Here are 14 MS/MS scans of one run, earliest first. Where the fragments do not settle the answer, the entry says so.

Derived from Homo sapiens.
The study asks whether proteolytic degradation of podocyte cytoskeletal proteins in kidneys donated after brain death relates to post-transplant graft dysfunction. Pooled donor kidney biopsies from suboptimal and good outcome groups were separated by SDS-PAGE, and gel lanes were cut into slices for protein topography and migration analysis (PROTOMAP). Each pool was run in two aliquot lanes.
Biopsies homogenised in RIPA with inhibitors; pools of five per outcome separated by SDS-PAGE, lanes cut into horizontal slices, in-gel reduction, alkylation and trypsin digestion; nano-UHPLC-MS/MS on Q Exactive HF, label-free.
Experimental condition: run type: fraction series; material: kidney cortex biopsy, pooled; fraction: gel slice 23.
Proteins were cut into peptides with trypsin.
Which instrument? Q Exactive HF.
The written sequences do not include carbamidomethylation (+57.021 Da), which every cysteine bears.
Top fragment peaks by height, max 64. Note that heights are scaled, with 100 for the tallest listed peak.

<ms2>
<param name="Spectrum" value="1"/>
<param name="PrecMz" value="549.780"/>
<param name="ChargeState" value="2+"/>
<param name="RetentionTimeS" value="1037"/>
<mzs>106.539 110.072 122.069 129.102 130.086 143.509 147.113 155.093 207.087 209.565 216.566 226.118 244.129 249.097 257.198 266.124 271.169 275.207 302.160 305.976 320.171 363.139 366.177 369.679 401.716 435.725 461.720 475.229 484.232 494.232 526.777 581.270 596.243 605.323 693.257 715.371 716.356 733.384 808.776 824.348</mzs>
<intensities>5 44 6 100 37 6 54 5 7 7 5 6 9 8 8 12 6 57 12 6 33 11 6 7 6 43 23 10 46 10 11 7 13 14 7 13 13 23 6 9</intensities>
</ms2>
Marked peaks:
y1+ +K: 147.113
y2+ +K: 275.207
y5+ +SQD: 605.323
y6+ +Q: 733.384
y7++ +H: 435.725
b3+ +(+27.99)-ISH: 366.177
b4+ +Q: 494.232
b5+ +S: 581.270
b7+ +QD: 824.348
y1-H2O+: 129.102
y1-NH3+: 130.086
y2-H2O+: 257.198
y6-H2O+: 715.371
y6-NH3+: 716.356
int DK: 244.129
int HQ: 266.124
H immonium: 110.072
Interpretation: (+27.99)-ISHQSQDKK
Reliability: possible, 50%
Could also be: IS(+27.99)HQSQDKK (possible, 40%)
Protein match: 14 kDa phosphohistidine phosphatase (PHPT1, Q9NRX4)
Residues: 79-87
Protein's organism: Homo sapiens

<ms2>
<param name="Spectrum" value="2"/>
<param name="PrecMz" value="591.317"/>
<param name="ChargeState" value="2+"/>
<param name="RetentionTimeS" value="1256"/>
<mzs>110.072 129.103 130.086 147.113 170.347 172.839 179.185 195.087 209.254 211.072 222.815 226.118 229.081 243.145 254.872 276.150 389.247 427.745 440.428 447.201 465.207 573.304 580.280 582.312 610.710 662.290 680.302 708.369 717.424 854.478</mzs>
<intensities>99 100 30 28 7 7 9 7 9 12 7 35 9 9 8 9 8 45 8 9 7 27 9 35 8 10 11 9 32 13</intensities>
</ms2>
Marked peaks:
y1+ +K: 147.113
y3+ +NK: 389.247
y7+: 717.424
y8+ +H: 854.478
y8++: 427.745
b2+ +(+42.01)-EG: 229.081
b4+ +VH: 465.207
b7+ +GGT: 680.302
y1-H2O+: 129.103
y1-NH3+: 130.086
b2-H2O+: 211.072
b4-H2O+: 447.201
b7-H2O+: 662.290
parent-H2O++: 582.312
int HG: 195.087
int NK: 243.145
H immonium: 110.072
Interpretation: (+42.01)-EGVHGGTLNKK
Reliability: likely, 80%
Could also be: n/a

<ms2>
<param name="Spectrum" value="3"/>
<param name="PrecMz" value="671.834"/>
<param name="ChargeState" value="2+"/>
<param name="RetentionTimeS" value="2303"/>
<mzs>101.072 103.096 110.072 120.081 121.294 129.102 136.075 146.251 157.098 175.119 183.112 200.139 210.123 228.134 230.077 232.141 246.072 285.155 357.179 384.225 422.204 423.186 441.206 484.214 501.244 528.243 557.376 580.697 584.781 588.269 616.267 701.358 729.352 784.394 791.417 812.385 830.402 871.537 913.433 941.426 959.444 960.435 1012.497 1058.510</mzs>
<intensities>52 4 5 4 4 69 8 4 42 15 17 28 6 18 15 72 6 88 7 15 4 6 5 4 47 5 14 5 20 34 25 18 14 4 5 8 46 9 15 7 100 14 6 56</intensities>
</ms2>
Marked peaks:
y1+ +R: 175.119
y2+ +G: 232.141
y5+ +PGD: 501.244
y6+ +S(+27.99): 616.267
y7+ +I: 729.352
y8+ +T: 830.402
y9+ +E: 959.444
y10+ +V: 1058.510
b2+ +GV: 157.098
b3+ +Q: 285.155
b4+ +V: 384.225
y5-NH3+: 484.214
y8-H2O+: 812.385
y9-H2O+: 941.426
y11-H2O++: 584.781
a2+: 129.102
int VQ-CO: 200.139
int VQ: 228.134
int GDG: 230.077
int QVE: 357.179
Q immonium: 101.072
Interpretation: GVQVETIS(+27.99)PGDGR
Reliability: likely, 70%
Could also be: GVQVET(+27.99)ISPGDGR (unlikely, 20%)
Protein match: Peptidyl-prolyl cis-trans isomerase FKBP1A (FKBP1A, P62942)
Residues: 2-14
Protein's organism: Homo sapiens

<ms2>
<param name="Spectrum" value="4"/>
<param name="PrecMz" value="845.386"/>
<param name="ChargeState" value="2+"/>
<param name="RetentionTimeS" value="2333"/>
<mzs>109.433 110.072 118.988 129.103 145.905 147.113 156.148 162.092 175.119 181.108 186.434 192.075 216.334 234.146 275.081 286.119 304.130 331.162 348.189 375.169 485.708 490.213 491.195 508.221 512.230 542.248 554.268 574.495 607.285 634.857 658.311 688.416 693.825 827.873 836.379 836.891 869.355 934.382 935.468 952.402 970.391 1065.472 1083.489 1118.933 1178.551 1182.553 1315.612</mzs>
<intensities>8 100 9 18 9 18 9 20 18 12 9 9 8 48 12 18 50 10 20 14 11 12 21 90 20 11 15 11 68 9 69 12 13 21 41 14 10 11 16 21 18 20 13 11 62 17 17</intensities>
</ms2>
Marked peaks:
y1+ +K: 147.113
y2+ +S: 234.146
y3+ +N: 348.189
y4+ +C: 508.221
y5+ +V: 607.285
y8+ +NTI: 935.468
y11+ +GDA: 1178.551
y12+ +H: 1315.612
y12++: 658.311
y13++ +A: 693.825
b2+ +(+42.01)-FN: 304.130
b3+ +A: 375.169
b4+ +H: 512.230
b8+: 869.355
b9+ +T: 970.391
b9++: 485.708
b10+ +I: 1083.489
b10++: 542.248
b11+ +V: 1182.553
y1-H2O+: 129.103
y3-NH3+: 331.162
y4-H2O+: 490.213
y4-NH3+: 491.195
b2-H2O+: 286.119
b9-H2O+: 952.402
b10-H2O+: 1065.472
a1+: 162.092
parent-H2O++: 836.379
int CN: 275.081
H immonium: 110.072
Interpretation: (+42.01)-FNAHGDANTIVCNSK
Reliability: likely, 65%
Could also be: n/a

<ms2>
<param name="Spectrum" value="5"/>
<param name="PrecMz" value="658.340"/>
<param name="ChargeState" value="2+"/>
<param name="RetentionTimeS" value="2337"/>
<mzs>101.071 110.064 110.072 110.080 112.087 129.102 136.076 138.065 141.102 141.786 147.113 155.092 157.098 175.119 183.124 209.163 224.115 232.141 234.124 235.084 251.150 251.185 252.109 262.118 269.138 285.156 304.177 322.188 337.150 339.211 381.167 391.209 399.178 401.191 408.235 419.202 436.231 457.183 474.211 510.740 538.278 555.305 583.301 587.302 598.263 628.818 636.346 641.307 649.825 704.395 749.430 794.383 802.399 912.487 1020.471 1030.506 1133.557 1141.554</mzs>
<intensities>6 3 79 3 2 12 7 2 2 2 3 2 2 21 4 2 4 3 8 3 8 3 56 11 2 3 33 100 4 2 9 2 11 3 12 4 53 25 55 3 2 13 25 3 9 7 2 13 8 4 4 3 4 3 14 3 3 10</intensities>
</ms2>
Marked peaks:
y1+ +R: 175.119
y6+: 794.383
y8+ +PE: 1020.471
y8++: 510.740
y9+ +L: 1133.557
b1+ +(+26.02)-R: 183.124
b5+: 636.346
b6+ +L: 749.430
b7+ +Y: 912.487
b9+ +ND: 1141.554
parent-NH3++: 649.825
R-NH3 immonium: 112.087
Y immonium: 136.076
Interpretation: (+26.02)-RLPENLYNDR
Reliability: unlikely, 35%
Could also be: n/a

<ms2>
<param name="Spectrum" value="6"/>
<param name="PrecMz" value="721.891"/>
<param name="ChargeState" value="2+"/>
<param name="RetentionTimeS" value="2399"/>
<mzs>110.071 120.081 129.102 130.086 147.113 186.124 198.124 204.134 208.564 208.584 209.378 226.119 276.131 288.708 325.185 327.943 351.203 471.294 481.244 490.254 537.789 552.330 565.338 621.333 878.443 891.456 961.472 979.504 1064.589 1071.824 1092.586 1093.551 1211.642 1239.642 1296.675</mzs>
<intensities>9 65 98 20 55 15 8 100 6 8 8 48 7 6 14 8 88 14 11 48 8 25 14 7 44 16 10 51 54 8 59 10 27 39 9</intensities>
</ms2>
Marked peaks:
y1+ +K: 147.113
y2+ +G: 204.134
y3+ +F: 351.203
y5+ +TI: 565.338
y9+: 891.456
b2+ +(+26.02)-AQ: 226.119
b3+ +V: 325.185
b5+ +AR: 552.330
b9+: 878.443
b10+ +T: 979.504
b10++: 490.254
b11+ +I: 1092.586
b12+ +F: 1239.642
b13+ +G: 1296.675
y1-H2O+: 129.102
y1-NH3+: 130.086
y2-H2O+: 186.124
b10-H2O+: 961.472
b10-H2O++: 481.244
b11-H2O++: 537.789
a2+: 198.124
a11+: 1064.589
F immonium: 120.081
Interpretation: (+26.02)-AQVARPGGDTIFGK
Reliability: probable, 90%
Could also be: n/a
Matched intensity: 88%
Bond coverage: 8 of 13
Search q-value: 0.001
Protein match: Adenosine 5'-monophosphoramidase HINT1 (HINT1, P49773)
Residues: 8-21
Protein's organism: Homo sapiens

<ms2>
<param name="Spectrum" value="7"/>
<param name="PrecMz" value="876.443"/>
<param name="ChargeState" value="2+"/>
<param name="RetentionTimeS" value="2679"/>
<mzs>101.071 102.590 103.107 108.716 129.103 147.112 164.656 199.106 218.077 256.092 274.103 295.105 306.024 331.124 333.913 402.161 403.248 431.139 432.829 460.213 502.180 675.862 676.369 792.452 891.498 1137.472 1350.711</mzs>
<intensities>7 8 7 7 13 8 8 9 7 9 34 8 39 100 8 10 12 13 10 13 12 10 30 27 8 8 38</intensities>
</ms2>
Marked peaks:
y1+ +K: 147.112
y7+: 792.452
y8+ +V: 891.498
y12+: 1350.711
y12++: 675.862
b3+ +(+27.99)-STG: 274.103
b4+ +G: 331.124
b5+ +A: 402.161
y1-H2O+: 129.103
b3-H2O+: 256.092
int PT: 199.106
Interpretation: (+27.99)-STGGAPTFNVTVTKTDK
Reliability: unlikely, 35%
Could also be: n/a

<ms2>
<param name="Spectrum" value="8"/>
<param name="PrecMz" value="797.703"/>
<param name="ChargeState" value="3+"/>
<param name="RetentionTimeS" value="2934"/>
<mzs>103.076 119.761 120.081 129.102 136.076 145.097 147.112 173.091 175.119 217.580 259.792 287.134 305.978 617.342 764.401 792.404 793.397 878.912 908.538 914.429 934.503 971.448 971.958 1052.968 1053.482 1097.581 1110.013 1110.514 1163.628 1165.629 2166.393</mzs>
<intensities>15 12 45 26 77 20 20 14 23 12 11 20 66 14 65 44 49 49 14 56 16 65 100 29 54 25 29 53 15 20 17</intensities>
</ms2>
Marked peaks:
y1+ +R: 175.119
y5+: 617.342
y6+ +F: 764.401
y8+ +GI: 934.503
y9+ +Y: 1097.581
y15++: 878.912
y16++ +A: 914.429
y17++ +N: 971.448
y18++ +Y: 1052.968
y19++ +N: 1110.013
b2+ +AT: 173.091
b3+ +N: 287.134
a2+: 145.097
F immonium: 120.081
Y immonium: 136.076
y17++ M+1: 971.958
y19++ M+1: 1110.514
Interpretation: ATNYNAGDRS(+27.99)TDYGIFQINSR
Reliability: possible, 60%
Could also be: ATNYNAGDRST(+27.99)DYGIFQINSR (unlikely, 25%)
Protein match: Lysozyme C (LYZ, P61626)
Residues: 60-80
Protein's organism: Homo sapiens

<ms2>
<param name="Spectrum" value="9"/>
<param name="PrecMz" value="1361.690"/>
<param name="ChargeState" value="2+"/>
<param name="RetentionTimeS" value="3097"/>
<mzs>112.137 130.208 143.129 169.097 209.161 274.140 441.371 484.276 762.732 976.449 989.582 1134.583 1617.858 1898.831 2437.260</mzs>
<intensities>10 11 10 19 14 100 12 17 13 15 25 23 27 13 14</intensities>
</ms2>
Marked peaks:
y3+ +PAS: 274.140
y5+ +PL: 484.276
y16+: 1617.858
b8+: 976.449
int PA: 169.097
Interpretation: FLQCAEQVQPPRSPATVEAQPLPAS picked at isotope +1
Reliability: possible, 60%
Could also be: n/a

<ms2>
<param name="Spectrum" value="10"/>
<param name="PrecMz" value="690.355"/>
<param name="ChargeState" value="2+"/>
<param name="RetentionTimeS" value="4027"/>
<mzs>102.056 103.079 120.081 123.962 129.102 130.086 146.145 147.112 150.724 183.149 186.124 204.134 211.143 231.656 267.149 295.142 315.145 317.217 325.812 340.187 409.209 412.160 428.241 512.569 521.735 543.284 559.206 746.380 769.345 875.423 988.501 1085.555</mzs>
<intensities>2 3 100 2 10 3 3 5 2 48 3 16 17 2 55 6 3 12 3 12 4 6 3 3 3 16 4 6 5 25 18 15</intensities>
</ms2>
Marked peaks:
y1+ +K: 147.112
y2+ +G: 204.134
y3+ +I: 317.217
y6+ +S(+27.99)WQ: 746.380
y7+ +E: 875.423
y8+ +L: 988.501
y9+ +P: 1085.555
y9++: 543.284
b2+ +FF: 295.142
y1-H2O+: 129.102
y1-NH3+: 130.086
y2-H2O+: 186.124
a2+: 267.149
int PL-CO: 183.149
int PL: 211.143
int WQ: 315.145
int PLE: 340.187
int PLES(+27.99)WQ: 769.345
E immonium: 102.056
F immonium: 120.081
Interpretation: FFPLES(+27.99)WQIGK
Reliability: probable, 85%
Could also be: n/a
Elemental formula: C68H94N14O17
Matched intensity: 91%
Bond coverage: 7 of 10
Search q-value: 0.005
Protein match: D-dopachrome decarboxylase (DDT, P30046)
Residues: 100-110
Protein's organism: Homo sapiens

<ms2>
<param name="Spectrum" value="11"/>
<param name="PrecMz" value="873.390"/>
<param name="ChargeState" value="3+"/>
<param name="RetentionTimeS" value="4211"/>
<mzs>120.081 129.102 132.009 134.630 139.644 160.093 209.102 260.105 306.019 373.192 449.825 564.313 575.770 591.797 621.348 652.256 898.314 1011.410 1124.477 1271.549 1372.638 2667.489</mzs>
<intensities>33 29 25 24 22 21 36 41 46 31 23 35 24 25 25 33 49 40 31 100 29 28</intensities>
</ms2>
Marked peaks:
y5+: 652.256
y7+ +MD: 898.314
y8+ +L: 1011.410
y9+ +I: 1124.477
y10+ +F: 1271.549
F immonium: 120.081
Interpretation: N(+0.98)GNQAFNEDNLKFILMDCMEGR picked at isotope +1
Reliability: unlikely, 20%
Could also be: NGN(+0.98)QAFNEDNLKFILMDCMEGR picked at isotope +1 (unlikely, 10%); NGNQAFNEDN(+0.98)LKFILMDCMEGR picked at isotope +1 (unlikely, 10%); NGNQAFN(+0.98)EDNLKFILMDCMEGR picked at isotope +1 (unlikely, 10%)

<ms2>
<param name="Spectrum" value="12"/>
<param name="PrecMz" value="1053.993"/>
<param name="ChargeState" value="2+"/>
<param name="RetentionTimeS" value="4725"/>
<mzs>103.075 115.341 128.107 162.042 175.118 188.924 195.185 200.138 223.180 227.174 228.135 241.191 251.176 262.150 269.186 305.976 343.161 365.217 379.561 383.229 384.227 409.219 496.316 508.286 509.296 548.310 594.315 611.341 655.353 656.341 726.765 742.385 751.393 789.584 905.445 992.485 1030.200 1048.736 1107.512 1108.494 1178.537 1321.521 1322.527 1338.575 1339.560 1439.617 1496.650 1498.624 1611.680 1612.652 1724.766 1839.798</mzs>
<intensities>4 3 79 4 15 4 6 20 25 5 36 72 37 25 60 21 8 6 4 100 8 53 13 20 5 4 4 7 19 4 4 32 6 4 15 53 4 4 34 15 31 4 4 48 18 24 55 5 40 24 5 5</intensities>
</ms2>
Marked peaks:
y1+ +R: 175.118
y2+ +S: 262.150
y3+ +F: 409.219
y4+ +V: 508.286
y5+ +F: 655.353
y6+ +S: 742.385
y7+ +Y: 905.445
y8+ +S: 992.485
y9+ +D: 1107.512
y10+ +A: 1178.537
y11+ +C: 1338.575
y12+ +T: 1439.617
y13+ +G: 1496.650
y14+ +D: 1611.680
y15+ +L: 1724.766
b2+ +(+42.01)-LL: 269.186
b3+ +N: 383.229
b4+ +L: 496.316
b5+ +D: 611.341
b2-H2O+: 251.176
b3-H2O+: 365.217
b5-NH3+: 594.315
b7-H2O+: 751.393
a1+: 128.107
a2+: 241.191
int LN-CO: 200.138
int LN: 228.135
int NLD: 343.161
Interpretation: (+42.01)-LLNLDGTCADSYSFVFSR
Reliability: likely, 65%
Could also be: n/a

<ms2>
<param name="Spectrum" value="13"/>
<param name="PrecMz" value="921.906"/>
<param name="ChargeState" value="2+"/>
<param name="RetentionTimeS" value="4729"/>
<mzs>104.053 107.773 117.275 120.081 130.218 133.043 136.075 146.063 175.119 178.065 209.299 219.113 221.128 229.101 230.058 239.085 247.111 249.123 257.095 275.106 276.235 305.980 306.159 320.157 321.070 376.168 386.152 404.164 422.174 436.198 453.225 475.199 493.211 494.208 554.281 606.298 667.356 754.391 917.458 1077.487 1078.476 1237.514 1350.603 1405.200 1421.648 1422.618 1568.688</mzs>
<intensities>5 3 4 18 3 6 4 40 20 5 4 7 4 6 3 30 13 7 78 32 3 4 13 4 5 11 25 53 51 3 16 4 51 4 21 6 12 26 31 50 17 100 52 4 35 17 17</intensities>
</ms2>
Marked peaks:
y1+ +R: 175.119
y2+ +M: 306.159
y3+ +F: 453.225
y4+ +T: 554.281
y5+ +L: 667.356
y6+ +S: 754.391
y7+ +Y: 917.458
y8+ +C: 1077.487
y9+ +C: 1237.514
y10+ +L: 1350.603
y11+ +A: 1421.648
y12+ +F: 1568.688
b2+ +(+42.01)-MT: 275.106
b3+ +F: 422.174
b4+ +A: 493.211
b5+ +L: 606.298
y3-NH3+: 436.198
b2-H2O+: 257.095
b3-H2O+: 404.164
b4-H2O+: 475.199
a1+: 146.063
a2+: 247.111
int FA: 219.113
int TF-CO: 221.128
int TF: 249.123
int TFA: 320.157
int CC: 321.070
M immonium: 104.053
F immonium: 120.081
C(cam) immonium: 133.043
Y immonium: 136.075
Interpretation: (+42.01)-MTFALCCYSLTFMR
Reliability: probable, 85%
Could also be: n/a
Elemental formula: C81H123N19O22S4
Matched intensity: 85%
Bond coverage: 12 of 13
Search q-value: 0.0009
Protein match: Mitochondrial pyruvate carrier 1 (MPC1, Q9Y5U8)
Residues: 55-68
Protein's organism: Homo sapiens

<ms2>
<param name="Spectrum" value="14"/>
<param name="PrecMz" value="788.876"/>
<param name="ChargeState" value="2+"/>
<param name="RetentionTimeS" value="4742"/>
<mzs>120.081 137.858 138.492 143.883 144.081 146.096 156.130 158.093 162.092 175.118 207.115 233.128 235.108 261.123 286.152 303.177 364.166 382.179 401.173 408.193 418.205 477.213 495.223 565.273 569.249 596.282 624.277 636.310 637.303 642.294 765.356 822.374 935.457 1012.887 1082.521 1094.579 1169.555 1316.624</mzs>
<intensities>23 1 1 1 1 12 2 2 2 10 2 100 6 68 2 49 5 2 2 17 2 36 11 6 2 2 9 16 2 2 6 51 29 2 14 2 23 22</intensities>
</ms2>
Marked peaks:
y1+ +R: 175.118
y3+ +GA: 303.177
y4+ +D: 418.205
y5+ +F: 565.273
y6+ +A: 636.310
y7+ +E: 765.356
y8+ +G: 822.374
y9+ +L: 935.457
y10+ +F: 1082.521
y11+ +S: 1169.555
y12+ +F: 1316.624
b2+ +(+26.02)-SF: 261.123
b3+ +F: 408.193
b4+ +S: 495.223
b5+ +F: 642.294
y1-NH3+: 158.093
y3-NH3+: 286.152
b4-H2O+: 477.213
b5-H2O+: 624.277
a2+: 233.128
int FS-CO: 207.115
int FS: 235.108
F immonium: 120.081
Interpretation: (+26.02)-SFFSFLGEAFDGAR
Reliability: probable, 85%
Could also be: n/a
Matched intensity: 93%
Bond coverage: 11 of 13
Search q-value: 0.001